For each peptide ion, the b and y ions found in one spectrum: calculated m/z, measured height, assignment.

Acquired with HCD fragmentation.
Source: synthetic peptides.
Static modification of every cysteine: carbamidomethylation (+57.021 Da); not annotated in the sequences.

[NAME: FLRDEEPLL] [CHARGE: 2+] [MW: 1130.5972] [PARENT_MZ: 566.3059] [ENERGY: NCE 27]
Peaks
    Masse 132.102 Int. 19.0 [y1]
    Masse 245.186 Int. 4.0 [y2]
    Masse 342.239 Int. 21.0 [y3]
    Masse 395.690 Int. 8.0 [b6++]
    Masse 444.217 Int. 100.0 [b7++]
    Masse 500.759 Int. 12.0 [b8++]
    Masse 661.330 Int. 7.0 [b5]
    Masse 790.373 Int. 77.0 [b6]
    Masse 871.452 Int. 4.0 [y7]
    Masse 887.426 Int. 9.0 [b7]
    Masse 1000.510 Int. 30.0 [b8]
$$$$

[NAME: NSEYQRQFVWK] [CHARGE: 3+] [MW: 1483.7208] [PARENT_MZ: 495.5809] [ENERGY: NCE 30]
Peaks
    Masse 147.113 Int. 33.0 [y1]
    Masse 202.082 Int. 13.0 [b2]
    Masse 331.125 Int. 5.0 [b3]
    Masse 333.192 Int. 51.0 [y2]
    Masse 432.261 Int. 33.0 [y3]
    Masse 496.277 Int. 53.0 [y7++]
    Masse 577.809 Int. 100.0 [y8++]
    Masse 579.329 Int. 10.0 [y4]
    Masse 642.330 Int. 48.0 [y9++]
    Masse 685.846 Int. 63.0 [y10++]
    Masse 707.388 Int. 7.0 [y5]
$$$$

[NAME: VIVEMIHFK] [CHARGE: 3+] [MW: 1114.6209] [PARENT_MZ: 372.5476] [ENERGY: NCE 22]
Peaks
    Masse 147.113 Int. 5.0 [y1]
    Masse 213.160 Int. 42.0 [b2]
    Masse 294.181 Int. 11.0 [y2]
    Masse 338.186 Int. 4.0 [y5++]
    Masse 402.707 Int. 10.0 [y6++]
    Masse 431.240 Int. 17.0 [y3]
    Masse 441.271 Int. 1.0 [b4]
    Masse 452.241 Int. 100.0 [y7++]
    Masse 508.784 Int. 19.0 [y8++]
    Masse 544.324 Int. 15.0 [y4]
    Masse 675.365 Int. 64.0 [y5]
    Masse 804.407 Int. 58.0 [y6]
    Masse 903.476 Int. 7.0 [y7]
$$$$

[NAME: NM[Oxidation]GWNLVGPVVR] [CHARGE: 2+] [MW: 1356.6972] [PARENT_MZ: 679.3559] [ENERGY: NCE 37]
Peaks
    Masse 175.119 Int. 24.0 [y1]
    Masse 262.086 Int. 50.0 [b2]
    Masse 274.187 Int. 6.0 [y2]
    Masse 319.107 Int. 19.0 [b3]
    Masse 373.256 Int. 1.0 [y3]
    Masse 470.309 Int. 18.0 [y4]
    Masse 505.186 Int. 6.0 [b4]
    Masse 527.330 Int. 100.0 [y5]
    Masse 619.229 Int. 3.0 [b5]
    Masse 626.398 Int. 72.0 [y6]
    Masse 732.313 Int. 2.0 [b6]
    Masse 739.482 Int. 34.0 [y7]
    Masse 853.525 Int. 69.0 [y8]
    Masse 1039.605 Int. 19.0 [y9]
    Masse 1096.626 Int. 60.0 [y10]
$$$$

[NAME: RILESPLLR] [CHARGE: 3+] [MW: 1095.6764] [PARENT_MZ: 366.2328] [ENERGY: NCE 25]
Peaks
    Masse 175.119 Int. 13.0 [y1]
    Masse 192.142 Int. 1.0 [b3++]
    Masse 249.674 Int. 76.0 [y4++]
    Masse 256.663 Int. 2.0 [b4++]
    Masse 270.192 Int. 18.0 [b2]
    Masse 288.203 Int. 37.0 [y2]
    Masse 293.190 Int. 5.0 [y5++]
    Masse 300.179 Int. 2.0 [b5++]
    Masse 383.277 Int. 47.0 [b3]
    Masse 401.287 Int. 53.0 [y3]
    Masse 498.340 Int. 100.0 [y4]
    Masse 512.319 Int. 88.0 [b4]
    Masse 585.372 Int. 21.0 [y5]
    Masse 599.351 Int. 43.0 [b5]
    Masse 696.404 Int. 3.0 [b6]
    Masse 714.414 Int. 3.0 [y6]
$$$$

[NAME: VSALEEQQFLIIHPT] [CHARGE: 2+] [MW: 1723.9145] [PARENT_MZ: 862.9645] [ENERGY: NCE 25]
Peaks
    Masse 187.108 Int. 5.0 [b2]
    Masse 217.118 Int. 35.0 [y2]
    Masse 258.145 Int. 25.0 [b3]
    Masse 354.177 Int. 76.0 [y3]
    Masse 371.229 Int. 18.0 [b4]
    Masse 467.261 Int. 32.0 [y4]
    Masse 500.271 Int. 16.0 [b5]
    Masse 580.345 Int. 100.0 [y5]
    Masse 613.332 Int. 2.0 [y10++]
    Masse 629.314 Int. 12.0 [b6]
    Masse 677.854 Int. 2.0 [y11++]
    Masse 693.429 Int. 30.0 [y6]
    Masse 734.396 Int. 6.0 [y12++]
    Masse 754.909 Int. 6.0 [b13++]
    Masse 757.373 Int. 11.0 [b7]
    Masse 769.914 Int. 4.0 [y13++]
    Masse 813.430 Int. 2.0 [y14++]
    Masse 840.498 Int. 27.0 [y7]
    Masse 885.431 Int. 13.0 [b8]
    Masse 968.556 Int. 19.0 [y8]
    Masse 1032.500 Int. 14.0 [b9]
    Masse 1096.615 Int. 18.0 [y9]
    Masse 1145.584 Int. 22.0 [b10]
    Masse 1225.658 Int. 27.0 [y10]
    Masse 1258.668 Int. 10.0 [b11]
    Masse 1354.700 Int. 26.0 [y11]
    Masse 1371.752 Int. 9.0 [b12]
    Masse 1467.784 Int. 3.0 [y12]
    Masse 1508.811 Int. 6.0 [b13]
    Masse 1538.821 Int. 2.0 [y13]
$$$$

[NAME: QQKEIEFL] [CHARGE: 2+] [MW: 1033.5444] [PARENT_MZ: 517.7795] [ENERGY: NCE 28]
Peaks
    Masse 132.102 Int. 79.0 [y1]
    Masse 257.124 Int. 8.0 [b2]
    Masse 279.170 Int. 100.0 [y2]
    Masse 378.698 Int. 10.0 [b6++]
    Masse 385.219 Int. 5.0 [b3]
    Masse 408.213 Int. 2.0 [y3]
    Masse 452.232 Int. 19.0 [b7++]
    Masse 514.262 Int. 7.0 [b4]
    Masse 627.346 Int. 7.0 [b5]
    Masse 756.389 Int. 35.0 [b6]
    Masse 778.435 Int. 14.0 [y6]
    Masse 903.457 Int. 95.0 [b7]
    Masse 906.493 Int. 3.0 [y7]
$$$$

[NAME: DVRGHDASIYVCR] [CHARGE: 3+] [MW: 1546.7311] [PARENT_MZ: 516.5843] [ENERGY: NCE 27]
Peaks
    Masse 175.119 Int. 4.0 [y1]
    Masse 283.146 Int. 15.0 [b5++]
    Masse 299.144 Int. 8.0 [y4++]
    Masse 335.150 Int. 10.0 [y2]
    Masse 340.659 Int. 71.0 [b6++]
    Masse 355.686 Int. 5.0 [y5++]
    Masse 376.178 Int. 65.0 [b7++]
    Masse 419.694 Int. 68.0 [b8++]
    Masse 434.218 Int. 33.0 [y3]
    Masse 476.236 Int. 13.0 [b9++]
    Masse 557.767 Int. 7.0 [b10++]
    Masse 565.284 Int. 9.0 [b5]
    Masse 597.281 Int. 100.0 [y4]
    Masse 607.302 Int. 2.0 [b11++]
    Masse 667.325 Int. 2.0 [y11++]
    Masse 680.311 Int. 6.0 [b6]
    Masse 710.365 Int. 23.0 [y5]
    Masse 751.348 Int. 5.0 [b7]
    Masse 797.397 Int. 39.0 [y6]
    Masse 838.380 Int. 12.0 [b8]
    Masse 868.435 Int. 11.0 [y7]
    Masse 951.464 Int. 5.0 [b9]
    Masse 983.461 Int. 3.0 [y8]
$$$$

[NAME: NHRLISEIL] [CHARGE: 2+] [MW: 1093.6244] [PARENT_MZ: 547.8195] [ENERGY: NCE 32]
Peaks
    Masse 132.102 Int. 15.0 [y1]
    Masse 245.186 Int. 14.0 [y2]
    Masse 252.109 Int. 6.0 [b2]
    Masse 261.151 Int. 3.0 [b4++]
    Masse 317.693 Int. 7.0 [b5++]
    Masse 361.209 Int. 9.0 [b6++]
    Masse 408.210 Int. 10.0 [b3]
    Masse 425.730 Int. 71.0 [b7++]
    Masse 482.272 Int. 12.0 [b8++]
    Masse 490.798 Int. 2.0 [y8++]
    Masse 521.294 Int. 6.0 [b4]
    Masse 634.378 Int. 14.0 [b5]
    Masse 721.410 Int. 4.0 [b6]
    Masse 843.530 Int. 7.0 [y7]
    Masse 850.453 Int. 100.0 [b7]
    Masse 963.537 Int. 15.0 [b8]
$$$$

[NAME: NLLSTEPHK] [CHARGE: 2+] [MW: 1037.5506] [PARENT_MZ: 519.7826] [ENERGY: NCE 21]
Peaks
    Masse 147.113 Int. 5.0 [y1]
    Masse 228.134 Int. 66.0 [b2]
    Masse 341.218 Int. 36.0 [b3]
    Masse 381.224 Int. 11.0 [y3]
    Masse 406.219 Int. 14.0 [y7++]
    Masse 428.250 Int. 6.0 [b4]
    Masse 462.761 Int. 11.0 [y8++]
    Masse 510.267 Int. 4.0 [y4]
    Masse 611.315 Int. 12.0 [y5]
    Masse 658.341 Int. 2.0 [b6]
    Masse 698.347 Int. 82.0 [y6]
    Masse 811.431 Int. 100.0 [y7]
    Masse 892.452 Int. 4.0 [b8]
$$$$